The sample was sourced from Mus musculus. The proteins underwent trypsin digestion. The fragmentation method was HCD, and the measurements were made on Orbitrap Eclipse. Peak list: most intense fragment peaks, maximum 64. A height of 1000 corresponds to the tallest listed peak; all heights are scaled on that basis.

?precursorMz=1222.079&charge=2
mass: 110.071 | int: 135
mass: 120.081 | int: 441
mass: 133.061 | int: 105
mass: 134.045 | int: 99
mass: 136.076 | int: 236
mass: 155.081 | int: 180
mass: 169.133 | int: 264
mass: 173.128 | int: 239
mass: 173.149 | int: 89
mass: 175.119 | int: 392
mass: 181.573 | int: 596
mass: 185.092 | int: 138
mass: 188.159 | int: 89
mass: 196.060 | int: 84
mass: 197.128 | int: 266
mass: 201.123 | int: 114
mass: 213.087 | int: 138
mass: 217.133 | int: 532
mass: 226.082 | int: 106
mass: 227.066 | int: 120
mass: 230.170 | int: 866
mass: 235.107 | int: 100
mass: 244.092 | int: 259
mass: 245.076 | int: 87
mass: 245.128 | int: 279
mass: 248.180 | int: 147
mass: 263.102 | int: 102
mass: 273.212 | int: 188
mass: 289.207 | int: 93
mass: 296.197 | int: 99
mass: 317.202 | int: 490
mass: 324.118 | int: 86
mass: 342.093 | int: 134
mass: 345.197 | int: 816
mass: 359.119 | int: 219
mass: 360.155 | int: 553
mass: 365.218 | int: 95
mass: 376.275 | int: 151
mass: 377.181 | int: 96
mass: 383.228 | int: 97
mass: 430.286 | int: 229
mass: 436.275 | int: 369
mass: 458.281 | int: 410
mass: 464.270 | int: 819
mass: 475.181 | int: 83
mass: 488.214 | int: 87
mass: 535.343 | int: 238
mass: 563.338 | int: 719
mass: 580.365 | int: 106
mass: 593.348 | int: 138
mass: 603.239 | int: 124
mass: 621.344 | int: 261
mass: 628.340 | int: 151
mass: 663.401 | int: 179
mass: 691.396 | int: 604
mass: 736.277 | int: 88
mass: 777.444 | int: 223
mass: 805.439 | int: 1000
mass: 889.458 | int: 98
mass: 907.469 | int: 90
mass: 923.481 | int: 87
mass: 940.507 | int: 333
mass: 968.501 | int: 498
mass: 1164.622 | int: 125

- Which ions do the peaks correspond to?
  805.44 b5; 230.17 whole tag; 464.27 b2; 563.34 b3; 691.40 b4; 360.16 internal DPF; 968.50 b6; 317.20 b1; 120.08 immonium F; 436.28 a2; 940.51 a6; 535.34 a3; 136.08 immonium Y; 777.44 a5; 359.12 y3-H2O; 663.40 a4; 1164.62 b8; 603.24 internal PFDQD; 296.20 internal PVV; 134.05 y1; 383.23 internal PVVS; 289.21 a1; 736.28 y6; 488.21 internal PFDQ; 475.18 internal DPFD

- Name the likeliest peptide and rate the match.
  #1 (+229.16)-SFVQNYPVVSIEDPFDQDD | secure

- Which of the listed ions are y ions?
  y1 and y6.

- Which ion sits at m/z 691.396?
  m/z 691.396: b4, the first 4 residues (SFVQ), charge 1+.

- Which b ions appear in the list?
  b1, b2, b3, b4, b5, b6 and b8.

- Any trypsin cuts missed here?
  No, none.